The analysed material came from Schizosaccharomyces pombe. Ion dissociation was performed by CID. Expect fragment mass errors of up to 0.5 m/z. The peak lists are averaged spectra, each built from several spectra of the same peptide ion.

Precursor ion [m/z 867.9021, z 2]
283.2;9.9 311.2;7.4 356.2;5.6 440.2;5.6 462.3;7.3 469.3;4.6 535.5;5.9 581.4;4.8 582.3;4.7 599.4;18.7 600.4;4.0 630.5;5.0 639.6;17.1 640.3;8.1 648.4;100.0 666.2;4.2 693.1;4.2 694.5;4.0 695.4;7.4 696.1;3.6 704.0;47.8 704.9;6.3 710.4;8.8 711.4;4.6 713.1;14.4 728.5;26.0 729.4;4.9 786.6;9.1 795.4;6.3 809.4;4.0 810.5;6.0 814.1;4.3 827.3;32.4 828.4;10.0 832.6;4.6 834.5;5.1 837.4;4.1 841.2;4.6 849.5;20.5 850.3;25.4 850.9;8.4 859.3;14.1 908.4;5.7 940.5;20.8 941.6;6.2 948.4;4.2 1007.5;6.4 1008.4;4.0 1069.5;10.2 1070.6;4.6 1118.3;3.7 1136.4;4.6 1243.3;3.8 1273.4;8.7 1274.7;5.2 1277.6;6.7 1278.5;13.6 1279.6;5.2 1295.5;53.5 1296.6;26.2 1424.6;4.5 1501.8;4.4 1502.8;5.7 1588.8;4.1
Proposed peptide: YFEPEEIVEHNNSK (confidence 99%)
PTMs: none
Theoretical neutral mass: 1733.7897 Da
Bonds covered: 11 of 13
Species: Schizosaccharomyces pombe
Residues whose order the peaks leave open: P4-E5
Peak labels: a2 283.2; b2 311.2; b3 440.2; y4 462.3; y9^2+ 535.5; y5-18 581.4; y5 599.4; y5 13C 600.4; y11-18^2+ 639.6; y11^2+ or b5-18 648.4; b5 666.2; y12-18^2+ 704.0; y6-18 710.4; y12^2+ 713.1; y6 728.5; y6 13C 729.4; y13^2+ 786.6; b6 795.4; y7-18 809.4; y7-17 810.5; y7 827.3; y7 13C 828.4; b7 908.4; y8 940.5; y8 13C 941.6; b8 1007.5; b8 13C 1008.4; y9 1069.5; y9 13C 1070.6; b9 1136.4; b10 1273.4; y11-18 1277.6; y11-17 1278.5; y11-17 13C 1279.6; y11 1295.5; y11 13C 1296.6; y12 1424.6; b12 1501.8; b13 1588.8